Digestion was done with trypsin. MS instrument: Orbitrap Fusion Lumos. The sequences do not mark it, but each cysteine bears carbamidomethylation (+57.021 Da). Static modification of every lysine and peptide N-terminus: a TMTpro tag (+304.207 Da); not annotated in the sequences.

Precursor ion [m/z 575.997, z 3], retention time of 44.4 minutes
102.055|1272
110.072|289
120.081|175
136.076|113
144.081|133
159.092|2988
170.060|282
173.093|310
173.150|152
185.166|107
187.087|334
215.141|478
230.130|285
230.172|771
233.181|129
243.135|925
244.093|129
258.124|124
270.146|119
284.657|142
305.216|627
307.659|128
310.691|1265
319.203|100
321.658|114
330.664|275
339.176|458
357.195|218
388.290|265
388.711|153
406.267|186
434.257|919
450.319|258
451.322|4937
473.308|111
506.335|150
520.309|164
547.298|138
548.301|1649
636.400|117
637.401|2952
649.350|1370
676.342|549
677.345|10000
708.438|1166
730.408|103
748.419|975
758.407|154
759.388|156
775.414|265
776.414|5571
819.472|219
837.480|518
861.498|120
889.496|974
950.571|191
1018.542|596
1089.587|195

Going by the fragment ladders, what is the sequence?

The precursor ion at m/z 575.997 carries charge 3+, so its neutral mass is 1724.969 Da.

The y-ion series, read from the C-terminus, with a start of 19.018 (water plus a proton):
y1 451.322: +432.304 = K(+304.21)
y2 637.401: +186.079 = W
y3 708.438: +71.037 = A
y4 837.480: +129.042 = E
y5 950.571: +113.091 = L/I
The whole peptide (MH+) lies 775.41 above the last y ion, matching unidentified residues

b ions in order from the N-terminus, measured from a proton (1.007):
b1 434.257: +433.250 = E with the terminal +304.21
b2 548.301: +114.044 = N
b3 677.345: +129.044 = E
b4 776.414: +99.069 = V
b5 889.496: +113.082 = L/I
b6 1018.542: +129.046 = E
b7 1089.587: +71.045 = A
MH+ minus water minus the last b ion: 618.38 = a gap that could be K(+304.21) + W

The spectrum is assigned to ENEVLEAWK, calculated mass 1724.959 Da. Caveat: nothing in these steps tells L from I.

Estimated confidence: confident
Annotation: 677.345 = b3+; 776.414 = b4+; 451.322 = y1+; 159.092 = immonium W; 637.401 = y2+; 548.301 = b2+; 649.350 = a3+; 102.055 = immonium E; 310.691 = y2-NH3++; 708.438 = y3+; 748.419 = a4+; 889.496 = b5+; 243.135 = internal-LE; 434.257 = b1+; 305.216 = intact tag; 1018.542 = b6+; 837.480 = y4+; 215.141 = internal-LE-CO; 230.130 = internal-AW-CO; 819.472 = y4-H2O+; 1089.587 = b7+; 950.571 = y5+; 406.267 = a1+; 520.309 = a2+; 759.388 = b4-NH3+; 758.407 = b4-H2O+; 244.093 = internal-NE; 258.124 = internal-AW; 861.498 = a5+; 319.203 = y2++